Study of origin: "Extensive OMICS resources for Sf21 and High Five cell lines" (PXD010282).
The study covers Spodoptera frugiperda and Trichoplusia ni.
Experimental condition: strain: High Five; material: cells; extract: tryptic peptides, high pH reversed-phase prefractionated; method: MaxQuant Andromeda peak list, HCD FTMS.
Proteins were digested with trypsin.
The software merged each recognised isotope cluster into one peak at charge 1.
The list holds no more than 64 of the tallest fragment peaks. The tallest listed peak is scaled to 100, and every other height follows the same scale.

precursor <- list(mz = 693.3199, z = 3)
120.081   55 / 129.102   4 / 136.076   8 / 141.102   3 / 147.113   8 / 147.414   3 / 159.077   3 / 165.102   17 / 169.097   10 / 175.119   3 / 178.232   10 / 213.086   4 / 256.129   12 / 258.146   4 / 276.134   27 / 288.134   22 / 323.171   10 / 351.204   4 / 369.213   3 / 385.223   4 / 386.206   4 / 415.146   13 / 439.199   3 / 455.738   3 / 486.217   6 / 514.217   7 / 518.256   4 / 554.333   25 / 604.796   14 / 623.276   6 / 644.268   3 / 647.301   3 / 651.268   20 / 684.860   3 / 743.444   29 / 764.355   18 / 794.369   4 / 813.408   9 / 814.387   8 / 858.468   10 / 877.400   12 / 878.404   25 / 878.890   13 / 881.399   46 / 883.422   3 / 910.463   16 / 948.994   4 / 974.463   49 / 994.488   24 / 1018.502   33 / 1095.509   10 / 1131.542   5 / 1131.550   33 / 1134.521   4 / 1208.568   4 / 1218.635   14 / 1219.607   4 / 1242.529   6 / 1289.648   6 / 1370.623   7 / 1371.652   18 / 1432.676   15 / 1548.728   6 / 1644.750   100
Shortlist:
- GTFQPDSDVHISFEDQQK (almost certain)
Molecular formula: C90H132N24O33
Error: -0.5 ppm
Backbone bonds with an ion: 10 of 17
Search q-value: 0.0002
Neutral mass: 2076.938 Da
Matched peaks:
147.11 y1 +K
518.26 y4 +DQQ
647.30 y5 +E
794.37 y6 +F
881.40 y7 +S
994.49 y8 +I
1131.54 y9 +H
1432.68 y12 +SDV
1644.75 y14 +PD
159.08 b2 +GT
129.10 y1-H2O
258.15 y2-NH3
386.21 y3-NH3
878.40 y15-NH3 2+
288.13 b3-H2O
415.15 int PDSD
514.22 int PDSDV
120.08 imm. F